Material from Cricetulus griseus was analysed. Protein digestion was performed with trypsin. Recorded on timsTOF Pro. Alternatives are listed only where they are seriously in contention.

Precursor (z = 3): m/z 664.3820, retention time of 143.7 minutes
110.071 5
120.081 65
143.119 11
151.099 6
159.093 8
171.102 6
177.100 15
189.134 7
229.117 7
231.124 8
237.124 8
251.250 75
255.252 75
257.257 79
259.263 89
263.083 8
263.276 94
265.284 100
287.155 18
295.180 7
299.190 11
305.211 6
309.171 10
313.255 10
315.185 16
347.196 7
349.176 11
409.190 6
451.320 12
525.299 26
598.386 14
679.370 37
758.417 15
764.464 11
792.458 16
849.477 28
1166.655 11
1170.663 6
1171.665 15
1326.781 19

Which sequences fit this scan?
#1 [TMTpro]-GYPGLGISALC[Carbamidomethyl]FK[TMTpro] (prob. 0.99)

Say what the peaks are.
120.081	imm F
305.211	cleaved tag
451.320	y1
525.299	b2
598.386	y2
679.370	b4
758.417	y3
764.464	a5
792.458	b5
849.477	b6

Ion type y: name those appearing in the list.
y1, y2 and y3.

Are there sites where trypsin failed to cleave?
Count: 0.

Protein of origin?
tRNA (34-2'-O)-methyltransferase regulator WDR6 (H671_4g13287, A0A061I0Q4), residues 560 to 572 (shared; other genes: 2).

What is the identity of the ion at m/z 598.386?
Peak at m/z 598.386, assigned y2: the last 2 residues (FK), charge 1+.